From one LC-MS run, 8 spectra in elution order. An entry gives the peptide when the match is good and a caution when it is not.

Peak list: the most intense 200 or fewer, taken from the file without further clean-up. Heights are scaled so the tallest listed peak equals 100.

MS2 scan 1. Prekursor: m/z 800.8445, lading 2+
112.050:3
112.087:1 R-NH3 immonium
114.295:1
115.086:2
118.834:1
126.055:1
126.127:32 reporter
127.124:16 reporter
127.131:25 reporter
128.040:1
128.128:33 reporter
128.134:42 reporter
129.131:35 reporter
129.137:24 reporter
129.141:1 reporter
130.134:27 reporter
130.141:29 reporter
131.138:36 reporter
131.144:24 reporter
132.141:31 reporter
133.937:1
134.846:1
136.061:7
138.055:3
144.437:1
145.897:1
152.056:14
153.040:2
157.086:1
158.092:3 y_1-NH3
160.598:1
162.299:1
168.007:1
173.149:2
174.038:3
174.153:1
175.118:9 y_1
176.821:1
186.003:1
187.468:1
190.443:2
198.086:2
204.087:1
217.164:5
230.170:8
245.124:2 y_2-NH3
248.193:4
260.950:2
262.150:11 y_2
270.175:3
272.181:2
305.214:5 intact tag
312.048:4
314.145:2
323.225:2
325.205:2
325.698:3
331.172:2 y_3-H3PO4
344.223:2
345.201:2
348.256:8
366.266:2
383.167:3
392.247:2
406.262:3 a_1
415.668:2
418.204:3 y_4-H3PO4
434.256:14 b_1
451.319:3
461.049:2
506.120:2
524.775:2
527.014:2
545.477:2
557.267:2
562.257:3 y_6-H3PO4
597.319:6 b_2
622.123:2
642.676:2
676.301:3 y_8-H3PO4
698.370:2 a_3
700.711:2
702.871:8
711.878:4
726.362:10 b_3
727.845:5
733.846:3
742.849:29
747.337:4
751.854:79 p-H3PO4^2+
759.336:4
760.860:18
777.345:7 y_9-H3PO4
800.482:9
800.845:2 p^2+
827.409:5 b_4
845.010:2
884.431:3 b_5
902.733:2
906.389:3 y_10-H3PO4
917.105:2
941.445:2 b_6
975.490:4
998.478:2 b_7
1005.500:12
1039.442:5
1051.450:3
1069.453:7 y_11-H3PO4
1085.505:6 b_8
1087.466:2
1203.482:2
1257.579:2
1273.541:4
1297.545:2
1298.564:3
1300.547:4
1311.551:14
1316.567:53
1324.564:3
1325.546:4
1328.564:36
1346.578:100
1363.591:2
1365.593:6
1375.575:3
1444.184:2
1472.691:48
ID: [TMTpro]-EYETGGGSSS[Phospho]SR - 80% or [TMTpro]-EYETGGGSS[Phospho]SSR - 15%
The site of the modification is ambiguous.

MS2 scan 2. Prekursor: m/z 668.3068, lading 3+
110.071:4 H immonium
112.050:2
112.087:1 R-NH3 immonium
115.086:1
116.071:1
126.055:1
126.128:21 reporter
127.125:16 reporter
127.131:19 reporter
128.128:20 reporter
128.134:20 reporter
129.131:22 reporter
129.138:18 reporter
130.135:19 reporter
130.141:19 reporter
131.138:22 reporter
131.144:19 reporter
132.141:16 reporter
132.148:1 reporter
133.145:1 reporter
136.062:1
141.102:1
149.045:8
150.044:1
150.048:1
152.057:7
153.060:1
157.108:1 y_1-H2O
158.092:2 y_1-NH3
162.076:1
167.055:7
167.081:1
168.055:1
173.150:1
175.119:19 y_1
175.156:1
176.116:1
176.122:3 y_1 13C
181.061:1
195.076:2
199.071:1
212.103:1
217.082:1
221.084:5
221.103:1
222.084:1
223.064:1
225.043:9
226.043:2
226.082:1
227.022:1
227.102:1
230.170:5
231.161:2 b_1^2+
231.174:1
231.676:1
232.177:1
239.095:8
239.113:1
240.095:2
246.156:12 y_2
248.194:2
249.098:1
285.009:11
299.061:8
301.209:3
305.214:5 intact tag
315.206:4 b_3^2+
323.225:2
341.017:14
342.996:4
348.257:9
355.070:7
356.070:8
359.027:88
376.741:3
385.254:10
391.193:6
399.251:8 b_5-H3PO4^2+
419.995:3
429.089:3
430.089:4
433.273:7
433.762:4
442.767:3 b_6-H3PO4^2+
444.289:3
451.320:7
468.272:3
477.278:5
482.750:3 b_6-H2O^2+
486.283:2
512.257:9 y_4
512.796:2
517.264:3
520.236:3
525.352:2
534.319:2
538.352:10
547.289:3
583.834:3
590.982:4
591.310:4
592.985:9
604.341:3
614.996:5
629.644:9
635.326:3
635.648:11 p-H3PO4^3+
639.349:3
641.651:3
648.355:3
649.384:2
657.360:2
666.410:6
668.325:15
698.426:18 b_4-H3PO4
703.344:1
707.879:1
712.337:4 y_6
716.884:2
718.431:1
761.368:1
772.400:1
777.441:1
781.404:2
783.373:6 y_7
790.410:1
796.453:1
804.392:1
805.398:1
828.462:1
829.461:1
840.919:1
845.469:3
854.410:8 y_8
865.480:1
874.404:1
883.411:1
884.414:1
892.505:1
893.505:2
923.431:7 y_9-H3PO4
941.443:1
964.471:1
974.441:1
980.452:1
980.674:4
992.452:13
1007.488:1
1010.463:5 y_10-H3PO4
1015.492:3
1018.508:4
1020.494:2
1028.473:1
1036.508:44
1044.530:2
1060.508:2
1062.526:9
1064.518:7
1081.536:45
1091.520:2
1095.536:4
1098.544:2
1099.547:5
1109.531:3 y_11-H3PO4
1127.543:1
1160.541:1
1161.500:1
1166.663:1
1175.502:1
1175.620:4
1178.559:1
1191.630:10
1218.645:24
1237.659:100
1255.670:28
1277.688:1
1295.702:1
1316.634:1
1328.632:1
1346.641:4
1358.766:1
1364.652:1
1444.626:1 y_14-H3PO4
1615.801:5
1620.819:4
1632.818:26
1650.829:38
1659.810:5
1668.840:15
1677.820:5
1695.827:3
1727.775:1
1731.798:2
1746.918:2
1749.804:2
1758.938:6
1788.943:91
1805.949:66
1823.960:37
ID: [TMTpro]-RPAS[Phospho]VSS[Phospho]AAAEHEAR - 75% or [TMTpro]-RPAS[Phospho]VS[Phospho]SAAAEHEAR - 15%
The site of the modification is ambiguous.

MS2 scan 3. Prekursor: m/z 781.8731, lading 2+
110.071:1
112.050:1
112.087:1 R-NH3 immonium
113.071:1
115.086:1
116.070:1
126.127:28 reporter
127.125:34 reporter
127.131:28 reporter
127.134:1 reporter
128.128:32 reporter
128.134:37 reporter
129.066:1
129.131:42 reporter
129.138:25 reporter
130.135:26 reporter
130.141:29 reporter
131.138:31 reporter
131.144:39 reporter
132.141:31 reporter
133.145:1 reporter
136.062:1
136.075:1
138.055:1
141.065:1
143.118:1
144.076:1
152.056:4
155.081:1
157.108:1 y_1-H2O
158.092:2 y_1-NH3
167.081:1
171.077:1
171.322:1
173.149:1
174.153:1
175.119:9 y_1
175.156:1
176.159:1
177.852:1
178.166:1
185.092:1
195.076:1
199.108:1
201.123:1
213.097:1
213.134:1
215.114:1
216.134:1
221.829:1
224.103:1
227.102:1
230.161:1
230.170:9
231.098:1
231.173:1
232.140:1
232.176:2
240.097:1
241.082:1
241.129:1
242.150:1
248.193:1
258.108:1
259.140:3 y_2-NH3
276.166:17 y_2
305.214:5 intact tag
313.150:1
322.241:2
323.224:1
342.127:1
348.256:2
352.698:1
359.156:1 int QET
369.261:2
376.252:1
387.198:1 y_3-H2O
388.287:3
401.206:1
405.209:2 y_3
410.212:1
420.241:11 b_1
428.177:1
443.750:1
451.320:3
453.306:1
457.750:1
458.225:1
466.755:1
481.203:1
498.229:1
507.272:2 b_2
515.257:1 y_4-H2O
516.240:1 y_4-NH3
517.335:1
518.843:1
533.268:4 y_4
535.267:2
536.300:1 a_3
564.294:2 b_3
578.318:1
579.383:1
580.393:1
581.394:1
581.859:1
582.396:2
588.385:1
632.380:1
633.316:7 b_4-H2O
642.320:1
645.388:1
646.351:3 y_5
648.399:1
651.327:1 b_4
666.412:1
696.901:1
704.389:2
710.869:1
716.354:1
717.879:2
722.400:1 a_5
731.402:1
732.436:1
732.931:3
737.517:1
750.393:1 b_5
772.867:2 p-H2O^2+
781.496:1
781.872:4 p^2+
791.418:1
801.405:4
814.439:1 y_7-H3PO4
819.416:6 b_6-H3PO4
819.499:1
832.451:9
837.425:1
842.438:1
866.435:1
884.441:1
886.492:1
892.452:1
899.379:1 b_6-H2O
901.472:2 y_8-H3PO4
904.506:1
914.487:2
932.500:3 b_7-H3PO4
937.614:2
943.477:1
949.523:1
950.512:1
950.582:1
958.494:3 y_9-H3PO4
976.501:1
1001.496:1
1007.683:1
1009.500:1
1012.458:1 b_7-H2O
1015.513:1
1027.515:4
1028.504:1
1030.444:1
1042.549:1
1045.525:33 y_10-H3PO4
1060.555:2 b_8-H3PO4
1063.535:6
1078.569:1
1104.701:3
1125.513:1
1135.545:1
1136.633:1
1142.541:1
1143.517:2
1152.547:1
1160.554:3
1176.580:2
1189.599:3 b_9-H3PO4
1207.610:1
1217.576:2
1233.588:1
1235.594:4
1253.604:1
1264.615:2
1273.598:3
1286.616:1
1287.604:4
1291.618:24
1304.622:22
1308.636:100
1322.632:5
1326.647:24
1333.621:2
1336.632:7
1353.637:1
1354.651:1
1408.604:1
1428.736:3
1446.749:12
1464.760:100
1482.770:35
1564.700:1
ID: [TMTpro]-DSGSVS[Phospho]LQETR - 65% or [TMTpro]-DSGS[Phospho]VSLQETR - 35%
The site of the modification is ambiguous.

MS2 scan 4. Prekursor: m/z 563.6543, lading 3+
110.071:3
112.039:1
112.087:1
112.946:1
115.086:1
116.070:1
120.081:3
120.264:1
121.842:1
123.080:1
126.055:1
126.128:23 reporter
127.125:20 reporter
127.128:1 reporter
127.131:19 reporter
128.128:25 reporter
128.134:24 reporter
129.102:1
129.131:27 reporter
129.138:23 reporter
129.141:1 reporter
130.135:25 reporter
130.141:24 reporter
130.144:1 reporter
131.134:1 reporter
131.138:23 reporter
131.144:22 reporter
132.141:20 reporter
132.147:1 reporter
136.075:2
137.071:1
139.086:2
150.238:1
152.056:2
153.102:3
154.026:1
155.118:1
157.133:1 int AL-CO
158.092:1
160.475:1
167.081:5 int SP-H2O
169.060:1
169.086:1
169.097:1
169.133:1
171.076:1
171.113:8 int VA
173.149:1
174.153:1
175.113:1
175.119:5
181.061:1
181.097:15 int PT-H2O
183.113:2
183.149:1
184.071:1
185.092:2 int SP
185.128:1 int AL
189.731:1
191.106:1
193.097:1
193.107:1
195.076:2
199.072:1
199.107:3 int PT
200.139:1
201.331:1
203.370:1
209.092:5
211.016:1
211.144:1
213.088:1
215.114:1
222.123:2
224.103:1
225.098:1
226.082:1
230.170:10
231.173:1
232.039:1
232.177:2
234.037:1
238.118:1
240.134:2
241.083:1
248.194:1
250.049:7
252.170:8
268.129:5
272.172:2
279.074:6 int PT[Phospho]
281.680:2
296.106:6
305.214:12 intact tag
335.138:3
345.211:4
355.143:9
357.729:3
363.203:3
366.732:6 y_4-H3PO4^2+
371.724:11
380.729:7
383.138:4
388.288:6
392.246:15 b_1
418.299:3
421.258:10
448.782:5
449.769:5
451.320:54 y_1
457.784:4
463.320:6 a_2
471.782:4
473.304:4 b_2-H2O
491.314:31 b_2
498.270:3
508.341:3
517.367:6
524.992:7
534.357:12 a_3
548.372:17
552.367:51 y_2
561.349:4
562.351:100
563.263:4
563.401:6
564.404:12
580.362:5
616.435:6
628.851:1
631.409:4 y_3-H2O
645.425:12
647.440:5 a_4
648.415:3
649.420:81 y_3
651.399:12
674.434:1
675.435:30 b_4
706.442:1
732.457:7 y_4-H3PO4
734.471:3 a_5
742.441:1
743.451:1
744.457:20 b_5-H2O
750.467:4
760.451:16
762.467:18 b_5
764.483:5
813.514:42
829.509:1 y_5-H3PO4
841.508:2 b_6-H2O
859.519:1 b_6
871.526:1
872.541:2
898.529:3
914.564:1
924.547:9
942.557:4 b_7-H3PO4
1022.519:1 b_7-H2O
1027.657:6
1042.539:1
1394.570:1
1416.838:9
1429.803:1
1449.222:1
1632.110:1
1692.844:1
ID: [TMTpro]-SVALSPT[Phospho]PTK[TMTpro] - 80% or [TMTpro]-SVALS[Phospho]PTPTK[TMTpro] - 15%
The site of the modification is ambiguous.

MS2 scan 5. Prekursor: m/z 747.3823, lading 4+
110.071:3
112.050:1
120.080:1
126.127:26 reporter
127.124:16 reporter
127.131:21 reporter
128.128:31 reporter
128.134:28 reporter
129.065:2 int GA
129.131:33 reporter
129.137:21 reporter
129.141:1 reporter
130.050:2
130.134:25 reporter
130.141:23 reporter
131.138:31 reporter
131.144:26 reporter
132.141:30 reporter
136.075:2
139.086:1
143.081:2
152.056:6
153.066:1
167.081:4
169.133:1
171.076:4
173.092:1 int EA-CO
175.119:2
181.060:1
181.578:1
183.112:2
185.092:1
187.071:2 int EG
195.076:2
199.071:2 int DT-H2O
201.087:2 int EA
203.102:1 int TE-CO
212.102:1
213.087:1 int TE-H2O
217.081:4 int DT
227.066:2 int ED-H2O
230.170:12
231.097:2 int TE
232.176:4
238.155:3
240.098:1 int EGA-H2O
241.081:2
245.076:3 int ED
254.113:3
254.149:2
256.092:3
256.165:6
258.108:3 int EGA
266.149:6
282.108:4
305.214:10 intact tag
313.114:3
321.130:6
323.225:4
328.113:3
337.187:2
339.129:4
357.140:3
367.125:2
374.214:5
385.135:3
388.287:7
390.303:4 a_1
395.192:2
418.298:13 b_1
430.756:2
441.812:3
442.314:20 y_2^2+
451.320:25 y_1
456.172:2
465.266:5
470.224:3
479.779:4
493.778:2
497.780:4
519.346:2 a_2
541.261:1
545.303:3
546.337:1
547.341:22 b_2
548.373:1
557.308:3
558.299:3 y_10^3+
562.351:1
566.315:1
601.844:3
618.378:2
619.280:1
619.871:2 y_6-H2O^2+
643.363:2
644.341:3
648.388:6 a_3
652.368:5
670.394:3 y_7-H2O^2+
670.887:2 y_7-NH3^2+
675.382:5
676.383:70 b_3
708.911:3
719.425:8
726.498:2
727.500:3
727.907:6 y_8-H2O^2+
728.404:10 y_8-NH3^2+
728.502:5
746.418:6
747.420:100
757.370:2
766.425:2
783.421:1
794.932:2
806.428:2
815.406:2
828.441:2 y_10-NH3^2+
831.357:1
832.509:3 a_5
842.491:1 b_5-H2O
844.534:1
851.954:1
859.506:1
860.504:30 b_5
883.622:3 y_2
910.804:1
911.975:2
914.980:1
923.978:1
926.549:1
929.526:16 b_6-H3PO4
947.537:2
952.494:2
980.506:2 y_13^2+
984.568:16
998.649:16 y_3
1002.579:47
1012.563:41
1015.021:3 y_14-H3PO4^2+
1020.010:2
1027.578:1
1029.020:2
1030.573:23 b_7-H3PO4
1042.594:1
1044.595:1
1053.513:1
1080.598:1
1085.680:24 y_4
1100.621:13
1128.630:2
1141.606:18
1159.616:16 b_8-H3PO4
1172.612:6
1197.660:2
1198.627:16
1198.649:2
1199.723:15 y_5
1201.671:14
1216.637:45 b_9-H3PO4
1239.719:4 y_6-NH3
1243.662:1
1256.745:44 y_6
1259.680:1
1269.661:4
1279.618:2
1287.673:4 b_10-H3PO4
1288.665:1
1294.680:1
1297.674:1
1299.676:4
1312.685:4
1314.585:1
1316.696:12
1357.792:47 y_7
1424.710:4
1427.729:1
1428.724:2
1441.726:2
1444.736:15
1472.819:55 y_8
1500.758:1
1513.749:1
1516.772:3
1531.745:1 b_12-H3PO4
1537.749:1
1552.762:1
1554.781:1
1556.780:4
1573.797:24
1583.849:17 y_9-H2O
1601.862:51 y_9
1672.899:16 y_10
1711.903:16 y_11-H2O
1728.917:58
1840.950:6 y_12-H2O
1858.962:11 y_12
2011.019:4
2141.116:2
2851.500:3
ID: [TMTpro]-LEEALS[Phospho]TEGAEDTGNSDK[TMTpro]K[TMTpro] - 90% or [TMTpro]-LEEALST[Phospho]EGAEDTGNSDK[TMTpro]K[TMTpro] - 5%
The site of the modification is ambiguous.
Precursor error: -0.0 ppm
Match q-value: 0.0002

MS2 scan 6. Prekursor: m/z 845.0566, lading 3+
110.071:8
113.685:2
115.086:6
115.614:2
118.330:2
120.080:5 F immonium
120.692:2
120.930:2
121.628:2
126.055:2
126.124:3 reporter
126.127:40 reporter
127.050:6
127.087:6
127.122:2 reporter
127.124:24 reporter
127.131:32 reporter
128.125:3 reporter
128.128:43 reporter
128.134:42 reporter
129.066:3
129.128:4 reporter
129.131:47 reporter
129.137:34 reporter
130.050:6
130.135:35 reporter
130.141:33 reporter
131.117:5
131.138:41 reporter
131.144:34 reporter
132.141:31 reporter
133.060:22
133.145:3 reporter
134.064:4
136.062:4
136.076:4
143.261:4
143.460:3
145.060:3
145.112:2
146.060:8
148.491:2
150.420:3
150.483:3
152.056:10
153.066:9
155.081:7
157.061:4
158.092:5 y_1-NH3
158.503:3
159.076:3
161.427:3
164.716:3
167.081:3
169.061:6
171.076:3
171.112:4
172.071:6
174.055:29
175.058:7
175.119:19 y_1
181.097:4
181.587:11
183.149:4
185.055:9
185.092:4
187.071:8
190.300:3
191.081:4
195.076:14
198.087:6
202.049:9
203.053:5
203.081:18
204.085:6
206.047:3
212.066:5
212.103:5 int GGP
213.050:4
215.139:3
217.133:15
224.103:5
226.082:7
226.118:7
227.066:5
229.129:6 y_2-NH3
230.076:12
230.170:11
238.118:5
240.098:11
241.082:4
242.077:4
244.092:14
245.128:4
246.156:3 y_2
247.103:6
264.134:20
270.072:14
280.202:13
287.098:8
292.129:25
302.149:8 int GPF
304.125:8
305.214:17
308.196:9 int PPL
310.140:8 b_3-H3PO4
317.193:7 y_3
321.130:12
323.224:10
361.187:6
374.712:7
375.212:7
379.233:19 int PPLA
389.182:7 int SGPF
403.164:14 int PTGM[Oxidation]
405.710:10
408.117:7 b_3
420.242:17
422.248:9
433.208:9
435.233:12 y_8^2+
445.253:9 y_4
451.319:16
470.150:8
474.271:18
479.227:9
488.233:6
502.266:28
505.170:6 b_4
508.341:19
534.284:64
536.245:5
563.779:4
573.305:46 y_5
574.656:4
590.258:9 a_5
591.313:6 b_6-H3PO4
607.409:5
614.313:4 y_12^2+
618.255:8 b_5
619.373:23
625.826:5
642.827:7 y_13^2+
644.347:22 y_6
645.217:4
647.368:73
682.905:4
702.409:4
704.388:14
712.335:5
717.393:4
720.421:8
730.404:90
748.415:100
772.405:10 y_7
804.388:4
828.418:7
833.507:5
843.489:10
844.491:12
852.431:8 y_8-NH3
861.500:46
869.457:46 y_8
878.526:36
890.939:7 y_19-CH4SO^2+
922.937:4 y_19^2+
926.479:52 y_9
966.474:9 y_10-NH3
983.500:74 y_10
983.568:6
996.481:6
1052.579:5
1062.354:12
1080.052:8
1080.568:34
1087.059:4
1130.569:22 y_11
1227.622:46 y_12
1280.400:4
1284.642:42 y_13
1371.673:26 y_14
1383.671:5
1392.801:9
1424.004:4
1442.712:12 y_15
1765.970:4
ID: [Acetyl]-ST[Phospho]PPLAPTGM[Oxidation]ASGPFGGPQAQQAAR - 90% or [Acetyl]-S[Phospho]TPPLAPTGM[Oxidation]ASGPFGGPQAQQAAR - 10%
The site of the modification is ambiguous.
Precursor error: +0.4 ppm
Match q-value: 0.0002

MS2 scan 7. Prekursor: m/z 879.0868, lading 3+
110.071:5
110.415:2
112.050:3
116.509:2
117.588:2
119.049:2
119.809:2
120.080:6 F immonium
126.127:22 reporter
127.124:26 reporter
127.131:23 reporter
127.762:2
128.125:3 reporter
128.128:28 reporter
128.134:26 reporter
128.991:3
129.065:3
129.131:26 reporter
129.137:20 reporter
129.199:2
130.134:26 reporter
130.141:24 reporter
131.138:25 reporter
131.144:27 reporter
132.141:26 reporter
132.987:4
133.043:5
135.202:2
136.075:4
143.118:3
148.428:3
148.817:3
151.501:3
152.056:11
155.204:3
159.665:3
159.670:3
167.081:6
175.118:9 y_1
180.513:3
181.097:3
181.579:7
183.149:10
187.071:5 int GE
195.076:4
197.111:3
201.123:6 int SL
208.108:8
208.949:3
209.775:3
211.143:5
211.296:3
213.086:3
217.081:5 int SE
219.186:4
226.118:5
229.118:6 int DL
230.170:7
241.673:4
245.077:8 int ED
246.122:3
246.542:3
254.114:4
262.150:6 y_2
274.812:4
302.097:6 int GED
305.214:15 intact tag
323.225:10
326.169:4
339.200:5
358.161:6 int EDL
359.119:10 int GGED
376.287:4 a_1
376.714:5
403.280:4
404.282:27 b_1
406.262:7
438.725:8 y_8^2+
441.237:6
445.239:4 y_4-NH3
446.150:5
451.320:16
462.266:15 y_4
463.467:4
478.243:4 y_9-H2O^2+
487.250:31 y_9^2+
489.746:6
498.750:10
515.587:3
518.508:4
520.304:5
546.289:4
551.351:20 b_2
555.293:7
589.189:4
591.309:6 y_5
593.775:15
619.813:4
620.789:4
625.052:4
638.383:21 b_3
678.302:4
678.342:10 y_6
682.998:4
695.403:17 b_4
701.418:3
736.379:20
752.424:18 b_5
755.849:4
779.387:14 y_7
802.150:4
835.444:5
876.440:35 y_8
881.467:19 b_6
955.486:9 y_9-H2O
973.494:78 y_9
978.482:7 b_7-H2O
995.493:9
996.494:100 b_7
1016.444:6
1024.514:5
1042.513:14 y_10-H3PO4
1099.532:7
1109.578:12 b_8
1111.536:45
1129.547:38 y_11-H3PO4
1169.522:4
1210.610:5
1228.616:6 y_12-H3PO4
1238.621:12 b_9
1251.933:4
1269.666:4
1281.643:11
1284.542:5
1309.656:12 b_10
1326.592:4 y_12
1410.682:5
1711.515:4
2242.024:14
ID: [TMTpro]-VFSGGEDLEAVSS[Phospho]PPTSESLSR - 98%
Precursor error: -0.0 ppm

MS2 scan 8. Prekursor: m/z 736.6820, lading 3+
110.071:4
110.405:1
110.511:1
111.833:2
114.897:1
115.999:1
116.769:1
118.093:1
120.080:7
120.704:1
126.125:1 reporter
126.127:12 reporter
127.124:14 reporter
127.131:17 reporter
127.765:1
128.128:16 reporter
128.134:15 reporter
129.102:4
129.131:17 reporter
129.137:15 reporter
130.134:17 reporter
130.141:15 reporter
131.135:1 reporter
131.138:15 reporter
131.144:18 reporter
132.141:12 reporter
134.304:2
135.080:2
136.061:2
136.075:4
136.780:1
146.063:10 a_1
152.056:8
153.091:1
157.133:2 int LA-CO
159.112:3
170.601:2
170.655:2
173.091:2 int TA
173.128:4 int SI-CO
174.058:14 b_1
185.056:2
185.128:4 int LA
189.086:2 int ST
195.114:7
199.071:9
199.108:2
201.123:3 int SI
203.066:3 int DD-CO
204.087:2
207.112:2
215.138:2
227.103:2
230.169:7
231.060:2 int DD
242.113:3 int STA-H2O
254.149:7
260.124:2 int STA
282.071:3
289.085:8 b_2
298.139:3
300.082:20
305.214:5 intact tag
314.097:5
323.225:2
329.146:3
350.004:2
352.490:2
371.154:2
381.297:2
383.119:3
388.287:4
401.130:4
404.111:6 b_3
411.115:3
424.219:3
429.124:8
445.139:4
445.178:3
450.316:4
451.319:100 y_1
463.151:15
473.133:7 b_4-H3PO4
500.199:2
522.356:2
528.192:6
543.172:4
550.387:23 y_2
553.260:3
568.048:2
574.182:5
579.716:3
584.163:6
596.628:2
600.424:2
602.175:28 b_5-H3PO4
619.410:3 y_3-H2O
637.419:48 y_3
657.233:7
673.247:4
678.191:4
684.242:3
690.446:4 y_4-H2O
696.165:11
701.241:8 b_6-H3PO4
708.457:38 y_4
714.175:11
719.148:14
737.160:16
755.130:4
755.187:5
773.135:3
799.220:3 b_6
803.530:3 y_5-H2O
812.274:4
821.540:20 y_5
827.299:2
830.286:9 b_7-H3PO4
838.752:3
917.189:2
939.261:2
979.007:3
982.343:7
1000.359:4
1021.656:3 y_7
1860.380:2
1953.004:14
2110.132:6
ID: [Acetyl]-MDDS[Phospho]EVESTASILASVK[TMTpro] - 98%
Precursor error: +0.0 ppm
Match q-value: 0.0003

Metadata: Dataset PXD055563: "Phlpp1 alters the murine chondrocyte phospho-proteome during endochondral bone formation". This one is from Mus musculus. Conditions of this sample: material: chondrocytes; extract: phosphopeptide enriched (Fe-NTA); fraction: 03. Digestion: trypsin. The instrument in this experiment was Orbitrap Fusion Lumos.